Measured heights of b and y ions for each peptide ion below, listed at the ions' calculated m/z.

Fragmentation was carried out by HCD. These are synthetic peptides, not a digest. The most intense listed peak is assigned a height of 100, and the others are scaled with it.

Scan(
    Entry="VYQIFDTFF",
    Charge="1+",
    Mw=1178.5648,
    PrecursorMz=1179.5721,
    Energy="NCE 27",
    data=[(1014.493,9.5,"b8"),(867.425,12.2,"b7"),(766.377,6.6,"b6"),(676.298,3.2,"y5"),(651.350,11.4,"b5"),(504.282,27.1,"b4"),(414.202,3.0,"y3"),(391.198,100.0,"b3"),(313.155,6.3,"y2"),(263.139,13.1,"b2")]
)

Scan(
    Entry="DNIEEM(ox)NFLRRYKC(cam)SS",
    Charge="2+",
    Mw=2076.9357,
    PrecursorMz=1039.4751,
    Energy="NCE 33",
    data=[(986.954,26.0,"b15²⁺"),(981.962,84.0,"y15²⁺"),(956.473,12.8,"y7"),(803.877,33.2,"y12²⁺"),(800.372,45.2,"y6"),(739.356,22.4,"y11²⁺"),(665.838,31.9,"y10²⁺"),(481.208,11.8,"y4"),(472.204,11.8,"b4"),(353.113,15.6,"y3"),(343.161,49.7,"b3"),(230.077,100.0,"b2")]
)

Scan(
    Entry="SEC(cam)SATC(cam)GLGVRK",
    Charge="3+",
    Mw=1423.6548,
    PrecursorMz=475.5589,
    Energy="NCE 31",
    data=[(961.525,9.4,"y9"),(890.488,15.5,"y8"),(789.440,20.2,"y7"),(669.319,3.9,"y12²⁺"),(629.409,26.0,"y6"),(604.797,100.0,"y11²⁺"),(572.388,7.2,"y5"),(524.782,51.1,"y10²⁺"),(481.266,19.8,"y9²⁺"),(459.304,27.9,"y4"),(445.747,23.8,"y8²⁺"),(395.224,8.9,"y7²⁺"),(377.113,4.9,"b3"),(315.208,2.9,"y6²⁺"),(303.214,6.7,"y2"),(217.082,41.4,"b2"),(147.113,20.1,"y1")]
)

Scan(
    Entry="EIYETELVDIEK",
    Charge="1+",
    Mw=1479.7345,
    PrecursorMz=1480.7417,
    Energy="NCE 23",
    data=[(1334.636,24.8,"b11"),(1238.615,19.2,"y10"),(1205.594,61.4,"b10"),(1092.510,97.4,"b9"),(977.483,100.0,"b8"),(946.509,19.4,"y8"),(878.414,74.0,"b7"),(765.330,23.9,"b6"),(716.419,28.1,"y6"),(603.335,24.9,"y5"),(504.266,34.1,"y4")]
)

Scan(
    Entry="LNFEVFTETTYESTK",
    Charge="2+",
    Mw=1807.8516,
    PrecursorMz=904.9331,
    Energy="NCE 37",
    data=[(1434.663,6.6,"y12"),(1305.621,9.0,"y11"),(1206.552,35.3,"y10"),(1059.484,28.1,"y9"),(958.436,11.1,"y8"),(829.394,18.1,"y7"),(728.346,23.0,"y6"),(627.298,24.7,"y5"),(504.245,11.6,"b4"),(464.235,21.7,"y4"),(375.203,30.4,"b3"),(335.193,32.6,"y3"),(248.160,12.0,"y2"),(228.134,100.0,"b2"),(147.113,9.3,"y1")]
)

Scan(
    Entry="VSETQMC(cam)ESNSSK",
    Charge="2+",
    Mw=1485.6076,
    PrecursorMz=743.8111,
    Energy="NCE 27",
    data=[(1387.546,15.0,"y12"),(1300.514,18.5,"y11"),(1171.472,55.2,"y10"),(1070.424,44.8,"y9"),(1052.402,6.1,"b9"),(942.366,100.0,"y8"),(811.325,76.6,"y7"),(694.277,13.9,"y12²⁺"),(676.297,13.8,"b6"),(651.294,22.4,"y6"),(650.761,8.6,"y11²⁺"),(586.240,21.7,"y10²⁺"),(545.257,12.0,"b5"),(535.716,8.9,"y9²⁺"),(522.252,23.6,"y5"),(435.220,10.6,"y4"),(417.198,15.4,"b4"),(321.177,14.6,"y3"),(316.150,7.2,"b3"),(234.145,10.6,"y2"),(187.108,18.2,"b2"),(147.113,4.9,"y1")]
)

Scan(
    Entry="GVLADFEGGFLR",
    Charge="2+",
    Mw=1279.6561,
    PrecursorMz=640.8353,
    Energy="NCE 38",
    data=[(1124.573,17.8,"y10"),(1011.489,96.0,"y9"),(940.452,81.9,"y8"),(825.425,75.9,"y7"),(678.357,49.7,"y6"),(549.314,75.7,"y5"),(492.293,9.2,"y4"),(341.218,9.7,"b4"),(288.203,15.4,"y2"),(270.181,56.4,"b3"),(175.119,100.0,"y1"),(157.097,37.1,"b2")]
)

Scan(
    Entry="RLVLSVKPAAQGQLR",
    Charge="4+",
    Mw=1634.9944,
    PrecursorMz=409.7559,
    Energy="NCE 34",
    data=[(968.564,0.8,"y9"),(893.593,0.6,"b8"),(840.469,27.4,"y8"),(796.540,21.7,"b7"),(743.416,3.7,"y7"),(672.379,4.7,"y6"),(668.445,28.2,"b6"),(610.877,1.6,"b12²⁺"),(601.342,11.7,"y5"),(577.836,1.6,"y11²⁺"),(569.377,11.2,"b5"),(518.337,10.6,"b10²⁺"),(484.785,5.2,"y9²⁺"),(482.819,19.3,"b9²⁺"),(482.345,21.8,"b4"),(473.283,100.0,"y4"),(447.300,8.8,"b8²⁺"),(420.738,5.5,"y8²⁺"),(416.262,14.5,"y3"),(369.261,80.4,"b3"),(288.203,26.0,"y2"),(285.192,0.5,"b5²⁺"),(270.192,27.3,"b2"),(208.634,0.5,"y3²⁺"),(175.119,33.3,"y1")]
)

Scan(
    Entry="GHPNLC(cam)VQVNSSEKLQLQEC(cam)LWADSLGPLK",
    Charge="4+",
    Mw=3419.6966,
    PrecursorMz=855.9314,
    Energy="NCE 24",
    data=[(1259.645,30.4,"y11"),(1218.094,25.4,"b21²⁺"),(1208.612,22.0,"y21²⁺"),(1161.552,23.4,"b20²⁺"),(1099.615,32.3,"y10"),(1081.537,37.9,"b19²⁺"),(1017.015,21.0,"b18²⁺"),(1005.493,23.0,"b9"),(986.531,100.0,"y9"),(965.457,15.1,"b25³⁺"),(952.986,21.0,"b17²⁺"),(906.425,20.8,"b8"),(896.444,43.3,"b16²⁺"),(874.425,26.2,"b22³⁺"),(832.415,26.2,"b15²⁺"),(800.451,96.6,"y8"),(778.366,21.8,"b7"),(729.414,44.7,"y7"),(721.360,23.4,"b19³⁺"),(678.346,12.4,"b18³⁺"),(630.326,14.4,"y11²⁺"),(614.387,12.4,"y6"),(560.272,15.1,"b10²⁺"),(503.250,17.8,"b9²⁺"),(493.769,13.3,"y9²⁺"),(453.716,20.0,"b8²⁺"),(414.271,38.4,"y4"),(389.687,12.0,"b7²⁺"),(357.250,15.1,"y3"),(195.088,15.3,"b2"),(147.113,24.8,"y1")]
)

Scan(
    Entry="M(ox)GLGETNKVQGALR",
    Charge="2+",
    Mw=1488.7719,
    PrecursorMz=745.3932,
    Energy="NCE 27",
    data=[(1202.583,11.8,"b12"),(1172.638,100.0,"y11"),(1115.617,14.6,"y10"),(986.574,60.2,"y9"),(885.526,41.7,"y8"),(771.484,41.4,"y7"),(671.875,13.0,"y13²⁺"),(643.389,97.9,"y6"),(605.260,10.4,"b6"),(586.823,29.1,"y11²⁺"),(544.320,51.0,"y5"),(416.262,44.7,"y4"),(318.148,56.0,"b3"),(205.064,31.7,"b2"),(175.119,34.5,"y1")]
)

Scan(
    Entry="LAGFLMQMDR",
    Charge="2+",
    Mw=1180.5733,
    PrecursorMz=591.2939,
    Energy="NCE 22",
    data=[(1068.496,18.3,"y9"),(1007.469,4.5,"b9"),(997.459,100.0,"y8"),(940.438,17.0,"y7"),(793.370,86.7,"y6"),(680.285,78.9,"y5"),(633.343,9.0,"b6"),(549.245,42.0,"y4"),(534.752,11.2,"y9²⁺"),(502.302,24.3,"b5"),(499.233,24.3,"y8²⁺"),(470.723,7.3,"y7²⁺"),(421.186,11.6,"y3"),(397.188,5.3,"y6²⁺"),(389.218,52.0,"b4"),(290.146,9.9,"y2"),(242.150,26.0,"b3"),(185.128,47.8,"b2"),(175.119,9.9,"y1")]
)

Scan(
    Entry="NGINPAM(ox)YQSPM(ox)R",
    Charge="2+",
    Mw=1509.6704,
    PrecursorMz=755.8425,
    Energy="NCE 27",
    data=[(1226.529,51.4,"y10"),(1112.486,100.0,"y9"),(1092.478,2.3,"b10"),(1015.434,9.6,"y8"),(1005.446,2.9,"b9"),(944.396,16.4,"y7"),(877.387,2.0,"b8"),(797.361,21.5,"y6"),(714.324,3.8,"b7"),(698.821,2.2,"y12²⁺"),(670.310,3.1,"y11²⁺"),(634.298,11.1,"y5"),(613.768,41.9,"y10²⁺"),(567.289,1.8,"b6"),(556.747,59.6,"y9²⁺"),(508.220,2.8,"y8²⁺"),(506.239,22.0,"y4"),(496.251,2.0,"b5"),(472.702,1.5,"y7²⁺"),(419.207,17.7,"y3"),(399.199,24.7,"b4"),(322.154,1.0,"y2"),(285.156,73.2,"b3"),(175.119,4.3,"y1"),(172.072,34.6,"b2")]
)